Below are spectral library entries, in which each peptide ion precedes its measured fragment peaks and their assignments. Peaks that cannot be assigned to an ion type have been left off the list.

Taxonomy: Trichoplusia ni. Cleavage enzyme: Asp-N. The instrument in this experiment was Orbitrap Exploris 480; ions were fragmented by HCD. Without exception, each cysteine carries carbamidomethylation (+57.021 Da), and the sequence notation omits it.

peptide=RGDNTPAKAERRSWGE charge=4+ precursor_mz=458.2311
148.06:3 = y1+|214.13:4 = b2+|329.16:23 = b3+|395.70:5 = y6++|415.21:3 = a4+|429.56:15 = y11+++|
443.20:43 = b4+|453.73:5 = parent-H2O++++|453.98:6 = parent-NH3++++|454.23:8 = parent-NH3++++ isotope|495.74:6 = y8++|516.25:8 = a5+|
544.25:10 = b5+|559.79:13 = y9++|595.31:42 = y10++|634.83:3 = y11-H2O++|635.32:9 = y11-NH3++|643.83:100 = y11++|
973.45:5 = y8-NH3+
Probability: 0.99

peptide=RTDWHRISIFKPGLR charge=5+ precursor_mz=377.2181
120.08:52 = immonium F|159.09:41 = immonium W|175.12:14 = y1+|221.64:42 = y4++|258.16:4 = b2+|276.17:7 = FK internal|
284.81:5 = b6+++|288.20:5 = y2+|345.22:42 = y3+|351.52:7 = b8+++|356.16:5 = b3-NH3+|373.18:71 = b3+|
373.62:5 = parent-H2O^5|425.25:7 = y4-NH3+|426.71:6 = b6++|441.94:18 = y11+++|442.28:100 = y4+|517.77:7 = b8-H2O++|
518.27:8 = b8-H2O++ isotope|526.77:17 = b8++|570.37:7 = y5+|583.32:13 = b9++|656.85:6 = b10++|717.44:6 = y6+
Probability: 0.99